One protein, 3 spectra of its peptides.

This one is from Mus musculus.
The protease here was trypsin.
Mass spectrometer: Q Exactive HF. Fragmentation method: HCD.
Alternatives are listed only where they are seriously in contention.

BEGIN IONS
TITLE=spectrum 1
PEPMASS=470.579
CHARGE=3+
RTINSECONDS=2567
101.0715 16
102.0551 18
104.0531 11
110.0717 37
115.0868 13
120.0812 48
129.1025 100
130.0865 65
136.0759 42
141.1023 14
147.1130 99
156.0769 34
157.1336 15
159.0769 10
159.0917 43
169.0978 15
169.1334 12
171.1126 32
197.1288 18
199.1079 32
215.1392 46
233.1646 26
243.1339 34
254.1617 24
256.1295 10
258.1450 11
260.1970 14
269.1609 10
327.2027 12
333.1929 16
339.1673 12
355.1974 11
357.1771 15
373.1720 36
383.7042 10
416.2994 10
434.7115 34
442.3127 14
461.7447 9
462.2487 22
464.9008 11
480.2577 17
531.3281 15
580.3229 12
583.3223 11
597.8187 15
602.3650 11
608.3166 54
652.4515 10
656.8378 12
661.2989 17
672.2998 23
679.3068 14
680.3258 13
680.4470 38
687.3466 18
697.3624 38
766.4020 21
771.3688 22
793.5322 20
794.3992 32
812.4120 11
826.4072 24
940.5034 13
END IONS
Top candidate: PTGVDPRPEQWK
ID confidence: firm
Annotated peaks: 101.07 is Q immonium | 102.06 is E immonium | 129.10 is y1-H2O | 130.09 is y1-NH3 | 147.11 is y1 | 159.09 is W immonium | 171.11 is a2 | 199.11 is b2 | 256.13 is b3 | 258.15 is internal-TGV | 327.20 is a4 | 333.19 is y2 | 355.20 is b4 | 373.17 is internal-TGVD | 461.74 is y7-H2O²⁺ | 464.90 is prec-NH3³⁺ | 480.26 is internal-PRPE | 608.32 is internal-PRPEQ | 656.84 is y11²⁺ | 687.35 is y5 | 794.40 is internal-PRPEQW | 940.50 is y7

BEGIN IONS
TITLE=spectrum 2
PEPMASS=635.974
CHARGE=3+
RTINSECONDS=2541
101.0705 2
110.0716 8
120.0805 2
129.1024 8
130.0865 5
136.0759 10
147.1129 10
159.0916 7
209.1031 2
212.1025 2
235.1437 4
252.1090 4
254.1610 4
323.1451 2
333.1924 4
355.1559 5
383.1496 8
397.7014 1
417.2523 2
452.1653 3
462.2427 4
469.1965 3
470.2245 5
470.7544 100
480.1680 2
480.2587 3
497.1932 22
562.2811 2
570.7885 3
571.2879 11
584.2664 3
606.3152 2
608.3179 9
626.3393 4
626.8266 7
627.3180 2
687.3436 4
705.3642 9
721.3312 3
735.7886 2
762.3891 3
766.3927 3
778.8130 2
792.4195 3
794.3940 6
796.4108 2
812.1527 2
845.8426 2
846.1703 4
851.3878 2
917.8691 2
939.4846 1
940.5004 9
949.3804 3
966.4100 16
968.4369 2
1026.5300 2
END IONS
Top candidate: ACAHNPTGVDPRPEQWK
ID confidence: firm
Annotated peaks: 101.07 is Q immonium | 110.07 is H immonium | 129.10 is y1-H2O | 130.09 is y1-NH3 | 147.11 is y1 | 159.09 is W immonium | 209.10 is internal-AH | 212.10 is internal-NP | 252.11 is internal-HN | 254.16 is internal-PR | 323.15 is internal-AHN | 333.19 is y2 | 355.16 is a4 | 383.15 is b4 | 462.24 is y7-NH3²⁺ | 469.20 is a5 | 470.22 is internal-PTGVD | 470.75 is y7²⁺ | 480.17 is b5-NH3 | 480.26 is internal-PRPE | 497.19 is b5 | 606.32 is y10²⁺ | 608.32 is internal-PRPEQ | 687.34 is y5 | 705.36 is y12²⁺ | 762.39 is y13²⁺ | 794.39 is internal-PRPEQW | 851.39 is b9 | 940.50 is y7 | 949.38 is b10-NH3 | 966.41 is b10

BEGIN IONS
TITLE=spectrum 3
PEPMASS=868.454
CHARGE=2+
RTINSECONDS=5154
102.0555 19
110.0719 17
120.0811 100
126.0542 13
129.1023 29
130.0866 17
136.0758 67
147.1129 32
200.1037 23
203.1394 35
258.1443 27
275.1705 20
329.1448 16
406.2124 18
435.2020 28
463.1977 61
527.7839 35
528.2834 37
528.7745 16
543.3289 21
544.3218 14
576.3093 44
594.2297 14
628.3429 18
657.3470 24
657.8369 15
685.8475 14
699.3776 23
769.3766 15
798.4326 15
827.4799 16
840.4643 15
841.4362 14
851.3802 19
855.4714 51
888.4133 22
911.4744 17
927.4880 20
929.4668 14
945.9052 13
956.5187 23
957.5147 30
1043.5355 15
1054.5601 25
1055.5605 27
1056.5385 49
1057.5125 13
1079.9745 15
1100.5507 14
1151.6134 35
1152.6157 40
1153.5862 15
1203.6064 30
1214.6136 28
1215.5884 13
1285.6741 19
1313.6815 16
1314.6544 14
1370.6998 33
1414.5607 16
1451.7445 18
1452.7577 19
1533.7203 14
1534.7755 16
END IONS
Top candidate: DGRISVAGVTSGNVGYLA
ID confidence: firm
Annotated peaks: 136.08 is Y immonium | 203.14 is y2 | 258.14 is internal-SVA | 628.34 is b6 | 657.35 is b14²⁺ | 685.85 is b15²⁺ | 699.38 is b7 | 827.48 is a9 | 855.47 is b9 | 956.52 is b10 | 1043.54 is b11 | 1214.61 is b13 | 1313.68 is b14 | 1370.70 is b15

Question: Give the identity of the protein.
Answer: Aspartate aminotransferase, mitochondrial (Got2, P05202).

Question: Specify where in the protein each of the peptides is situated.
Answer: ACAHNPTGVDPRPEQWK (211-227), PTGVDPRPEQWK (216-227), DGRISVAGVTSGNVGYLA (405-422).

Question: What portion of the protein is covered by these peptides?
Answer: The covered part amounts to 35 of 430 residues (8%).